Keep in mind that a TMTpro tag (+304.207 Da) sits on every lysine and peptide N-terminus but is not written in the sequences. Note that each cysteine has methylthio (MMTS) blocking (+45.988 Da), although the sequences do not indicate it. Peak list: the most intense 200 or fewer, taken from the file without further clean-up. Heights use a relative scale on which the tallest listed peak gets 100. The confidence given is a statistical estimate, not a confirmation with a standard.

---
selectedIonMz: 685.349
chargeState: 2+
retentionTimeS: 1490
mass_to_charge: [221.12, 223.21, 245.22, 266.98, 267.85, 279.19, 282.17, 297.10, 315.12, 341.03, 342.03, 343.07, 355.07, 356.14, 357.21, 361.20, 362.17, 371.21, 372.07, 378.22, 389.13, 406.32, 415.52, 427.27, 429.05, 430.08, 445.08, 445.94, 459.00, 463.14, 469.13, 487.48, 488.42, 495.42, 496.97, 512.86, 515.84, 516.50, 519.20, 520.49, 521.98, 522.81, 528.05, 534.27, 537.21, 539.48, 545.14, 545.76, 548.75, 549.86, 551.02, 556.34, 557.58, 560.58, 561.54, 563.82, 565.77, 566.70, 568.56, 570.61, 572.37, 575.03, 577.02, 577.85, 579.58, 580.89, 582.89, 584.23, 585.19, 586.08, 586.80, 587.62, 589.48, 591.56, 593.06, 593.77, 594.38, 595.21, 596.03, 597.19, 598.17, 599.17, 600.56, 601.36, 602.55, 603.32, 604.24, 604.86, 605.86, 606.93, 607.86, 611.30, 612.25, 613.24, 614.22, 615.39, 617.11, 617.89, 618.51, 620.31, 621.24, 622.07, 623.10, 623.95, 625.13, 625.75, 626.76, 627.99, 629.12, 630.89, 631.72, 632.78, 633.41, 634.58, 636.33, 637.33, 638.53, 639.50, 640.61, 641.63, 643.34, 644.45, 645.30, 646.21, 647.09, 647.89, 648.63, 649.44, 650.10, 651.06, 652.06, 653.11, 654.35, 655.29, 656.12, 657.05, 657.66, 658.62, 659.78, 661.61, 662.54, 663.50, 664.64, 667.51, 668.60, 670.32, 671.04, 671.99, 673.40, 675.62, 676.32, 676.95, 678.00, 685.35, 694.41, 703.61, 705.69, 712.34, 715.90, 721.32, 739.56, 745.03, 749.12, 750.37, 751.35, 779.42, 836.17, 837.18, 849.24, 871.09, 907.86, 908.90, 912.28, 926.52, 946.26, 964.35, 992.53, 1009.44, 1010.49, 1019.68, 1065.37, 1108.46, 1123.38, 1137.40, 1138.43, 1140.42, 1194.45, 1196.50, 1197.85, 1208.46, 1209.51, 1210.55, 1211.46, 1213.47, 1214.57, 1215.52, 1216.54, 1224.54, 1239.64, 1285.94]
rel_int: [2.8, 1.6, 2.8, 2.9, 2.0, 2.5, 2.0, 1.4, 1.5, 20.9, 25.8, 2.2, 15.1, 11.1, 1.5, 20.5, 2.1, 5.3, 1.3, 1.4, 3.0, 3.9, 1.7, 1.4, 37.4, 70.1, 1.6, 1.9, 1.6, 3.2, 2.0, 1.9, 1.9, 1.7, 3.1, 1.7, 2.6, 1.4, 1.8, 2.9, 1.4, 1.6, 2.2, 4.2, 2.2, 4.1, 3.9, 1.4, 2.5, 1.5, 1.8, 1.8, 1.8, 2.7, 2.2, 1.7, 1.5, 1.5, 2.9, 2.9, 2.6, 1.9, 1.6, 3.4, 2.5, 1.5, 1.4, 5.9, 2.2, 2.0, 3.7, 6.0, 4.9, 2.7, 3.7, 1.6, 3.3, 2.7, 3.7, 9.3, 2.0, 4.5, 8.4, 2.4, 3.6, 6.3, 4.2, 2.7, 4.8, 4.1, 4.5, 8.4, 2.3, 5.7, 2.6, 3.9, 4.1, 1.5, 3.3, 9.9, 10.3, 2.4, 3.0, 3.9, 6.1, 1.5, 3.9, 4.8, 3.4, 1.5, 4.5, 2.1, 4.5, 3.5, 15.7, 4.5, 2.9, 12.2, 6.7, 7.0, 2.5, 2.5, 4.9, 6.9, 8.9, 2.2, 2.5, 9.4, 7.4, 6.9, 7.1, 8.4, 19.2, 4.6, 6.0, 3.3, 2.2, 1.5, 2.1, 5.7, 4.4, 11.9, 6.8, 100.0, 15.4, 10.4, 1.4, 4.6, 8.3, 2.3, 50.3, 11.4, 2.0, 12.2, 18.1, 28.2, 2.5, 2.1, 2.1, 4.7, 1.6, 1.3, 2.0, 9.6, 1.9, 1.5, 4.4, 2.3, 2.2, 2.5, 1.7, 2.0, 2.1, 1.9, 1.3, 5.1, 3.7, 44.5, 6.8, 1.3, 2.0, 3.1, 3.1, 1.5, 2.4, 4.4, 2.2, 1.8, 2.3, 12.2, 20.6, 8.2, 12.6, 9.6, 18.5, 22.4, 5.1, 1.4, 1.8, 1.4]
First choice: TQSESGDVSR
Confidence: 90%
Modifications: only the fixed ones
Formula: C48[13C]7H93N15[15N]2O23
Cleavages seen: 6 of 9
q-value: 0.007
Protein match: Lysine-specific demethylase 5A (KDM5A, P29375)
Organism: Homo sapiens
Observed mass: 1368.683 Da
Residues the ladder does not order: S5-D7, S9-R10
Assigned peaks: 361.20 y_3 | 362.17 y_3+i | 406.32 b_1 | 534.27 b_2 | 620.31 y_6 | 621.24 b_3 | 622.07 b_3+i | 676.32 precursor-H2O²⁺ | 750.37 b_4 | 751.35 b_4+i | 964.35 y_9 | 992.53 b_7-NH3 | 1009.44 b_7 | 1010.49 b_7+i | 1108.46 b_8

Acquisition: The sample is from Homo sapiens. Conditions of this sample: strain: neuroblastoma cell line expressing inducible ALK-BirA*; material: cells; extract: streptavidin pull-down of biotinylated proteins. Protein cleavage by trypsin. Spectra were acquired by CID fragmentation; the instrument was Orbitrap Fusion Lumos. MS2 resolution: low (0.5 m/z tolerance).